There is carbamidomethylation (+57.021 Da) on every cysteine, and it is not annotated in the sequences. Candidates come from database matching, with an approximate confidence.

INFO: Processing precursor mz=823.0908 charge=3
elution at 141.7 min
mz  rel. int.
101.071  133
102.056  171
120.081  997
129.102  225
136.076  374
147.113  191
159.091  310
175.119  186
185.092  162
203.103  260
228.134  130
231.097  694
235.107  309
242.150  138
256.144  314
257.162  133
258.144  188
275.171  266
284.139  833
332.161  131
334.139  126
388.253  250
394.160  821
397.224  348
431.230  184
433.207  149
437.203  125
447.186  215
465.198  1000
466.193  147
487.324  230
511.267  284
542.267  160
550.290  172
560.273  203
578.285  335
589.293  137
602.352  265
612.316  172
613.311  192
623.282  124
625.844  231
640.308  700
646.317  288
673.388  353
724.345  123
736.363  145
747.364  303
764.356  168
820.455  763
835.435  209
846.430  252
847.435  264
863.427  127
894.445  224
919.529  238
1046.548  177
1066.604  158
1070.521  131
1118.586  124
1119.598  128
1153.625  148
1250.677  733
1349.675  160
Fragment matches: 147.113 y1; 275.171 y2; 388.253 y3; 487.324 y4; 602.352 y5; 673.388 y6; 820.455 y7; 919.529 y8; 1153.625 y10; 1250.677 y11; 625.844 y11++; 231.097 b2; 394.160 b3; 465.198 b4; 578.285 b5; 129.102 y1-H2O; 257.162 y2-H2O; 258.144 y2-NH3; 447.186 b4-H2O; 560.273 b5-H2O; 1070.521 b9-H2O; 203.103 a2; 437.203 a4; 550.290 a5; 185.092 int PS; 228.134 int LN; 235.107 int YA; 242.150 int IQ; 256.144 int PW-CO; 284.139 int PW; 332.161 int PSF; 334.139 int FAD; 397.224 int IPW; 431.230 int PSFV; 433.207 int VFAD; 511.267 int PWLN; 640.308 int PWLNE; 101.071 immonium Q; 102.056 immonium E; 120.081 immonium F; 136.076 immonium Y; 159.091 immonium W
What it could be:
- TEYAIPWLNEPSFVFADVIQK, firm, 99%
Chemical formula: C118H171N25O33; Intensity explained: 78%; Protein match: Semaphorin-4D (Sema4d, O09126); Location: 199-219; Measured neutral mass: 2466.251 Da; Residues whose order the peaks leave open: T1-E2, P6-E10, S12-F13
Apparently also in the isolation window: GHMLADVVAIIGTQDIVFGEIDR, charge 3, m/z 823.77; its peaks: 175.119 y1; 589.293 y5; 724.345 b7; 736.363 y6; 835.435 y7; 894.445 b9; 1349.675 y12

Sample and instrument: Organism: Mus musculus. Experimental condition: genotype: wild type; material: kidney; extract: integral membrane fraction (carbonate-extracted); time: adult. For digestion, trypsin was used.